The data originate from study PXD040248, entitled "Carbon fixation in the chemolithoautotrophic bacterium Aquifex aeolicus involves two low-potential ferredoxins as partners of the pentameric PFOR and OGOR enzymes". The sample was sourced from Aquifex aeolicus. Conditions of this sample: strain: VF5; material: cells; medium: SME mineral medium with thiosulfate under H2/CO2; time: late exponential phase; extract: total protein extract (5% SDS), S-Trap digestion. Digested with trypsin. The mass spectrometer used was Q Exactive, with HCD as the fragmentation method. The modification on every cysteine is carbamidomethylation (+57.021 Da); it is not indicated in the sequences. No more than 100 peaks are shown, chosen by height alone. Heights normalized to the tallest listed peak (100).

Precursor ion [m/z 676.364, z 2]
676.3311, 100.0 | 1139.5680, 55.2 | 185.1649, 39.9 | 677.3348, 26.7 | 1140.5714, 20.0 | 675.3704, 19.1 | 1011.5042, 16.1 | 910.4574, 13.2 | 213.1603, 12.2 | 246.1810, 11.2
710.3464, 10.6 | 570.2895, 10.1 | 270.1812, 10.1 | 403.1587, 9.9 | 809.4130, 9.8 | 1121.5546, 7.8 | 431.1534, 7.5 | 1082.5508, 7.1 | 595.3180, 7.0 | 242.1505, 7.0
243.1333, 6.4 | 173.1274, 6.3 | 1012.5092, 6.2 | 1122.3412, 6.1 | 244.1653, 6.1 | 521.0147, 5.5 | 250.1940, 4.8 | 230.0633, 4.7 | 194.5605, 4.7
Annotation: y4 (595.3180); y5 (710.3464); y6 (809.4130); y7 (910.4574); y8 (1011.5042); y9 (1082.5508); y10 (1139.5680); y10²⁺ (570.2895); b2 (213.1603); b3 (270.1812); y10-H2O (1121.5546); a2 (185.1649); internal-IGA (242.1505); y8 13C (1012.5092); y10 13C (1140.5714)
Assignment: VIGATTVDEYRK - 0.99
Modified residues: none; Elemental formula: C59H98N16O20; Calculated mass: 1350.7143 Da; Bond coverage: 7 of 11; Neutral mass: 1350.713 Da